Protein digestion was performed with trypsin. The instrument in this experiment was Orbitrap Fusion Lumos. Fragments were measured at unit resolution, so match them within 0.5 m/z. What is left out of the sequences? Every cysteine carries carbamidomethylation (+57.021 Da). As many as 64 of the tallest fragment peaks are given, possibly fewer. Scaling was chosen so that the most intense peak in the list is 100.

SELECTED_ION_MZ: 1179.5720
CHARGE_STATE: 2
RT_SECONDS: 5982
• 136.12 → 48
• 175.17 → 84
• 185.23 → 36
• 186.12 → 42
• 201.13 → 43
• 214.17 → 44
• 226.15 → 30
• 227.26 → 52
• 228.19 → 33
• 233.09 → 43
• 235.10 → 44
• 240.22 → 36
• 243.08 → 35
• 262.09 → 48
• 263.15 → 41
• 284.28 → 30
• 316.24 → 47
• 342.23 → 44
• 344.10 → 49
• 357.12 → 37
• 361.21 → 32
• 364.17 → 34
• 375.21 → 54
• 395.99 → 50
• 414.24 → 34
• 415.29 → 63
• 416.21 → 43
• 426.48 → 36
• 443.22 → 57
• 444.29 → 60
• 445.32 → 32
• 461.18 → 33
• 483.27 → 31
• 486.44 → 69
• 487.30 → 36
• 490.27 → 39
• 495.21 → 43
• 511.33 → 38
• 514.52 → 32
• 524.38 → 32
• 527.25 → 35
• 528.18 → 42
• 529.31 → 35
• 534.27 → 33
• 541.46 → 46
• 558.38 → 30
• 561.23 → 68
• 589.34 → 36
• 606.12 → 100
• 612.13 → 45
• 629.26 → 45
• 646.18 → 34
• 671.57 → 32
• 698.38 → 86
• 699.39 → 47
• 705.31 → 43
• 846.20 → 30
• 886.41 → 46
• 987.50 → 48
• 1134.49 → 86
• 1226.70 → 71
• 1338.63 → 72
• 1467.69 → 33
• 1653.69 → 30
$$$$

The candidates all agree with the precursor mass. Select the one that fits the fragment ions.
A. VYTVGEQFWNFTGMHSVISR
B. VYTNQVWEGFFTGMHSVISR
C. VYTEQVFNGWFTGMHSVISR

Answer: B, VYTNQVWEGFFTGMHSVISR. The counts of b and y ions that match are 10 for A, 15 for B and 10 for C.

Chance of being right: 99%
Peak annotations:
ion	m/z
Imm-Y	136.12
y1+	175.17
a2+	235.10
y2+	262.09
b3+	364.17
y3+	375.21
b4-NH3+	461.18
y5+	561.23
b5+	606.12
y6+	698.38
y6+ isotope	699.39
b6+	705.31
y8+	886.41
y9+	987.50
y10+	1134.49
y12+	1338.63
y13+	1467.69
y14+	1653.69